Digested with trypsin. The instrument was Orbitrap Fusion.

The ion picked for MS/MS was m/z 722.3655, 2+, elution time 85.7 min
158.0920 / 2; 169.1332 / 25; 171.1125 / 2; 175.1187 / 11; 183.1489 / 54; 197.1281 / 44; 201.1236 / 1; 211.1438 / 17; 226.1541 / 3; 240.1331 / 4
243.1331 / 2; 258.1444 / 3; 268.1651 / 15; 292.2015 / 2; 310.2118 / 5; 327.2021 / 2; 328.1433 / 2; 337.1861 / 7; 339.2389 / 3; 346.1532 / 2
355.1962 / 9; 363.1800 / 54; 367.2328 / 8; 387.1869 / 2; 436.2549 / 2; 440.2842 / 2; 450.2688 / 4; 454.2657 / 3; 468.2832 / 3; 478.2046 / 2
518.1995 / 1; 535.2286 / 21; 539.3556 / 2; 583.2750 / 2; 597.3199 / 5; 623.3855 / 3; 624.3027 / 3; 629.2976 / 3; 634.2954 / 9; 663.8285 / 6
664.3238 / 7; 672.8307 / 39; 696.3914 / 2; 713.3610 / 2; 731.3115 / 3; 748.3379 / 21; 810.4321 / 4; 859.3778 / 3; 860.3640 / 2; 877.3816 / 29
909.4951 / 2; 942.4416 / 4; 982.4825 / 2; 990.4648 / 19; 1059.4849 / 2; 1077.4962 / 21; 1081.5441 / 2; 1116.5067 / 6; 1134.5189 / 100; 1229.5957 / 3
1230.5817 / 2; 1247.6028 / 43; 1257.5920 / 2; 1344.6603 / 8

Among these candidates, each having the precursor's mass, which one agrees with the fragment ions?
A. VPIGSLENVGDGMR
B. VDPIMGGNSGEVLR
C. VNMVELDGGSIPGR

Option A.

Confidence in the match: 99%
Labelled peaks: 158.0920 (y(1)-NH3); 169.1332 (a(2)); 171.1125 (internal IG); 175.1187 (y(1)); 183.1489 (internal PI-CO); 197.1281 (b(2)); 201.1236 (internal SL); 211.1438 (internal PI); 240.1331 (internal IGS-H2O); 243.1331 (internal LE); 258.1444 (internal IGS); 268.1651 (internal PIG); 292.2015 (b(3)-H2O); 310.2118 (b(3)); 339.2389 (a(4)); 346.1532 (y(3)-NH3); 355.1962 (internal PIGS); 363.1800 (y(3)); 367.2328 (b(4)); 387.1869 (internal GSLE); 436.2549 (b(5)-H2O); 454.2657 (b(5)); 468.2832 (internal PIGSL); 478.2046 (y(4)); 518.1995 (y(5)-NH3); 535.2286 (y(5)); 597.3199 (internal PIGSLE); 624.3027 (y(12)²⁺); 634.2954 (y(6)); 663.8285 (y(13)-H2O²⁺); 664.3238 (y(13)-NH3²⁺); 672.8307 (y(13)²⁺); 696.3914 (b(7)); 713.3610 (parent-H2O²⁺); 731.3115 (y(7)-NH3); 748.3379 (y(7)); 810.4321 (b(8)); 859.3778 (y(8)-H2O); 877.3816 (y(8)); 909.4951 (b(9)); 990.4648 (y(9)); 1059.4849 (y(10)-H2O); 1077.4962 (y(10)); 1081.5441 (b(11)); 1116.5067 (y(11)-H2O); 1134.5189 (y(11)); 1229.5957 (y(12)-H2O); 1230.5817 (y(12)-NH3); 1247.6028 (y(12)); 1344.6603 (y(13))